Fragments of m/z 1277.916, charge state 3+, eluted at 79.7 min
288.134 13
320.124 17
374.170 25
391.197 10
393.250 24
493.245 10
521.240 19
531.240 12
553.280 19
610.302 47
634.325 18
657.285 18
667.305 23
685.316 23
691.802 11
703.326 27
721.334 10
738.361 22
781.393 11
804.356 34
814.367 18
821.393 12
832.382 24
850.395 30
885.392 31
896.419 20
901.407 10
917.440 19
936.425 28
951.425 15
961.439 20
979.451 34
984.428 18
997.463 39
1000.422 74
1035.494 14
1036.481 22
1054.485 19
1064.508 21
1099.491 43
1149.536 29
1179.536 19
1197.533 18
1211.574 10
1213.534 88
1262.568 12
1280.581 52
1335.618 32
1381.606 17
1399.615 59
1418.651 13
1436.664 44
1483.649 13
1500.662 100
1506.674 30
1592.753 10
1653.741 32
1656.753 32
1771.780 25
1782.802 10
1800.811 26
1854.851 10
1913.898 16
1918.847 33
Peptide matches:
#1 STGLGDTAFFGPEPEFFIFDGVTWNVDM(+15.99)QGC(+57.02)FVK (confident, 99%)
PTMs: oxidation on M28 and carbamidomethylation on C31; Formula: C177H247N39O53S2; Monoisotopic mass: 3830.7273 Da; Intensity explained: 81%; Cleavages seen: 22 of 33; Protein match: Glutamine synthetase (glnA1, Q0K990); Species: Cupriavidus necator
Ion assignments: 288.134 internal TW | 320.124 internal FDG | 374.170 internal PEF | 393.250 y3+ | 521.240 internal PEFF | 531.240 b6+ | 553.280 y4+ | 610.302 y5+ | 634.325 internal PEFFI | 685.316 b8-H2O+ | 691.802 y11-NH3++ | 703.326 b8+ | 721.334 y6-NH3+ | 738.361 y6+ | 781.393 internal PEFFIF | 821.393 y7-CH4SO+ | 832.382 b9-H2O+ | 850.395 b9+ | 885.392 y7+ | 936.425 y8-CH4SO+ | 979.451 b10-H2O+ | 997.463 b10+ | 1000.422 y8+ | 1035.494 y9-CH4SO+ | 1036.481 b11-H2O+ | 1054.485 b11+ | 1099.491 y9+ | 1149.536 y10-CH4SO+ | 1213.534 y10+ | 1262.568 b13-H2O+ | 1280.581 b13+ | 1335.618 y11-CH4SO+ | 1381.606 y11-H2O+ | 1399.615 y11+ | 1436.664 y12-CH4SO+ | 1500.662 y12+ | 1506.674 b15+ | 1592.753 y14-CH4SO+ | 1653.741 b16+ | 1656.753 y14+ | 1771.780 y15+ | 1782.802 b17-H2O+ | 1800.811 b17+ | 1854.851 y16-CH4SO+ | 1913.898 b18+ | 1918.847 y16+

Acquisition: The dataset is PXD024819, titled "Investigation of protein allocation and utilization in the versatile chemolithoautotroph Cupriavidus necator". Species of origin: Cupriavidus necator H16. Enzyme used for proteolysis: trypsin. Tandem mass spectra were obtained on Q Exactive HF by means of HCD fragmentation.